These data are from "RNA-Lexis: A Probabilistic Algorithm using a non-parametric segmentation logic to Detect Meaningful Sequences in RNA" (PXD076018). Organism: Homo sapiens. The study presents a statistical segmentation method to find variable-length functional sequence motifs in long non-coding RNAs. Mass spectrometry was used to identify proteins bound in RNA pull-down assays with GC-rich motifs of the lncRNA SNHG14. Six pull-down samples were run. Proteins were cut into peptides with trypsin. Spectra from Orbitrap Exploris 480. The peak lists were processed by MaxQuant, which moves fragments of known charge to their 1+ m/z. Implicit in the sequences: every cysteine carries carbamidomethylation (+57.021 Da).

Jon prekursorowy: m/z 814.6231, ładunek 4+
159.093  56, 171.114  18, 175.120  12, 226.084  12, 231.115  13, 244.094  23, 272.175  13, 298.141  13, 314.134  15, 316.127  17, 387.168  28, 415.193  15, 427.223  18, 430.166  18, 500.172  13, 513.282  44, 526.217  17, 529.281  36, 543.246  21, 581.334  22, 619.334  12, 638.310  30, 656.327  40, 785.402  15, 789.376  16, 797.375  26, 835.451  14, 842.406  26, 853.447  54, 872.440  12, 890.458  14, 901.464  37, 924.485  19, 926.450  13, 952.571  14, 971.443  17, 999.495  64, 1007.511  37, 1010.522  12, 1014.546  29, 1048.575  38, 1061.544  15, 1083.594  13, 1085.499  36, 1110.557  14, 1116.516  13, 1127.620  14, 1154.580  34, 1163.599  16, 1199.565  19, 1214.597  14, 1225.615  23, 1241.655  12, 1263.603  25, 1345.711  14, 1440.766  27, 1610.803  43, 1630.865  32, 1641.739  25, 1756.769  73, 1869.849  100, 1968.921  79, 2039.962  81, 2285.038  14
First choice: QDVEALWENMAVIDCFASDHAPHTLEEK
Match confidence: 99%
PTMs: only the fixed ones; Share of listed intensity explained: 46%; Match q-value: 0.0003; Precursor neutral mass: 3254.463 Da; Stretches of unproven order: Q1-D2, V3-A5, C15-A17, S18-D19, P22-H23, T24-K28
Peaks accounted for:
  159.09 imm(W)
  171.11 internal AV
  226.08 b2-H2O+
  244.09 b2+
  427.22 y7++
  526.22 b5-NH3+
  543.25 b5+
  619.33 y5+
  656.33 b6+
  842.41 b7+
  853.45 y7+
  924.49 y8+
  971.44 b8+
  1061.54 y9+
  1085.50 b9+
  1263.60 y11+
  1641.74 y14+
  1756.77 y15+
  1869.85 y16+
  1968.92 y17+
  2039.96 y18+
  2285.04 y20+